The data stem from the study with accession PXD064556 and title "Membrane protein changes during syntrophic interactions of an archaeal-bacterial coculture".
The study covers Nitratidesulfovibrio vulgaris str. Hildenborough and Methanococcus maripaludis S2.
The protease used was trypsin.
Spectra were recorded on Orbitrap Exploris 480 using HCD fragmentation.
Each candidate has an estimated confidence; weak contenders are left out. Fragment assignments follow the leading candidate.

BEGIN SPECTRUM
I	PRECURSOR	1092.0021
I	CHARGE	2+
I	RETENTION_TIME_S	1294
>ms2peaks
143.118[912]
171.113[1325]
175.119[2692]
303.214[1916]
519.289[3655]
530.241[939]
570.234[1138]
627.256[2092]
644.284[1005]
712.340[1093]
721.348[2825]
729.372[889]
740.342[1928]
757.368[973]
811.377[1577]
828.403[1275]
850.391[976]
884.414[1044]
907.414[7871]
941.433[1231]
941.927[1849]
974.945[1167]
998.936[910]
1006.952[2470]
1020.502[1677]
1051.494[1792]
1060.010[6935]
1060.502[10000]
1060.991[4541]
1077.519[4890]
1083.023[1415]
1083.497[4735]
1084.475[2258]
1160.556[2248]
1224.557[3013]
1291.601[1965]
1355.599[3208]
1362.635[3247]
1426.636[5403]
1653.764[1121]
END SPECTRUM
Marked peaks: y1 at 175.119, y2 at 303.214, y4 at 519.289, y6 at 721.348, y7 at 850.391, y8 at 907.414, y9 at 1020.502, y10 at 1077.519, y11 at 1224.557, y12 at 1355.599, y13 at 1426.636, y16 at 1653.764, y17++ at 884.414, y18++ at 941.433, y19++ at 1006.952, b2 at 171.113, b5 at 530.241, b7 at 644.284, b8 at 757.368, b9 at 828.403, y10-NH3 at 1060.502, y11-CH4SO at 1160.556, y12-CH4SO at 1291.601, y13-CH4SO at 1362.635, y19-CH4SO++ at 974.945, b6-NH3 at 570.234, b7-NH3 at 627.256, b8-NH3 at 740.342, b9-NH3 at 811.377, a2 at 143.118, a8 at 729.372, parent-NH3++ at 1083.497, y18++ isotope at 941.927
Interpretation: AVMNNGGIAMM[+15.9949]GIGESDSEKR
Probability: 0.98
Lower-ranked matches: none close
Elemental formula: C86H147N27O33S3
Calculated mass: 2181.9817 Da
Error: +3.7 ppm
Explained intensity: 81%
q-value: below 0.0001
Source protein: Cell division protein FtsZ (ftsZ, Q6LXB6)
Observed mass: 2181.990 Da